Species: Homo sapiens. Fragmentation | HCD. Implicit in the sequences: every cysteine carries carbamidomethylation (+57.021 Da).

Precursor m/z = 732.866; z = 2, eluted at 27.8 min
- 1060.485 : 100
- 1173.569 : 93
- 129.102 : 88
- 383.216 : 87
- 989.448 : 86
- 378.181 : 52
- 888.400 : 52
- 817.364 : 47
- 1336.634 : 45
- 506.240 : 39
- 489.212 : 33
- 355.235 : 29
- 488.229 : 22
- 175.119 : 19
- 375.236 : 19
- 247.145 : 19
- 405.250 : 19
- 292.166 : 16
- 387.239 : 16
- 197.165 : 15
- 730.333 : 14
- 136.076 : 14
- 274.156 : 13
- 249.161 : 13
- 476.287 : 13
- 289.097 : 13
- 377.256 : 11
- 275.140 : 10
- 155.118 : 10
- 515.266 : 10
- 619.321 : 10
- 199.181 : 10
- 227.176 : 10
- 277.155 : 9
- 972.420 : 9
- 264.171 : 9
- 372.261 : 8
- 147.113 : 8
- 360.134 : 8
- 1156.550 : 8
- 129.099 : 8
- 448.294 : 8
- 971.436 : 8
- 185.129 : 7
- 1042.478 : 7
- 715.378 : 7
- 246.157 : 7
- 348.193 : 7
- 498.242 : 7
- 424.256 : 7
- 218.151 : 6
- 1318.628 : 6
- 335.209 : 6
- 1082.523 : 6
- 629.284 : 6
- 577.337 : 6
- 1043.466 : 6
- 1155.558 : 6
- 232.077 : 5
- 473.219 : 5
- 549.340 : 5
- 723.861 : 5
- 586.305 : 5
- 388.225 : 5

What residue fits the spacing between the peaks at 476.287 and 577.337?
The residue matching the gap of 101.050 is threonine (T), residue mass 101.048.

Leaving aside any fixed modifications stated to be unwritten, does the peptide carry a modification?
Modifications to report: none.

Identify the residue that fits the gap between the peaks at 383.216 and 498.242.
The spacing comes out at 115.026. That corresponds to aspartate (D), residue mass 115.027.

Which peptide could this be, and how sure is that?
KYLATASTMDHAR
P(correct): 0.99
Next best: none

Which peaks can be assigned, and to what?
y10 at 1060.485 | y11 at 1173.569 | y3 at 383.216 | y9 at 989.448 | y8 at 888.400 | y7 at 817.364 | y12 at 1336.634 | y1 at 175.119 | b3 at 405.250 | b2 at 292.166 | b3-18 at 387.239 | y6 at 730.333 | imm. Y at 136.076 | b2-18 at 274.156 | int(YL-28) at 249.161 | b4 at 476.287 | a3 at 377.256 | b2-17 at 275.140 | int(YL) at 277.155 | y9-17 at 972.420 | a2 at 264.171 | y11-17 at 1156.550 | a4 at 448.294 | y9-18 at 971.436 | int(LA) at 185.129 | y10-18 at 1042.478 | y2 at 246.157 | int(YLA) at 348.193 | y4 at 498.242 | y12-18 at 1318.628 | b10 at 1082.523 | y5 at 629.284 | b5 at 577.337 | y10-17 at 1043.466 | y11-18 at 1155.558 | a5 at 549.340 | parent-18(2+) at 723.861 | b3-17 at 388.225

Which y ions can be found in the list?
y1, y2, y3, y4, y5, y6, y7, y8, y9, y10, y11 and y12.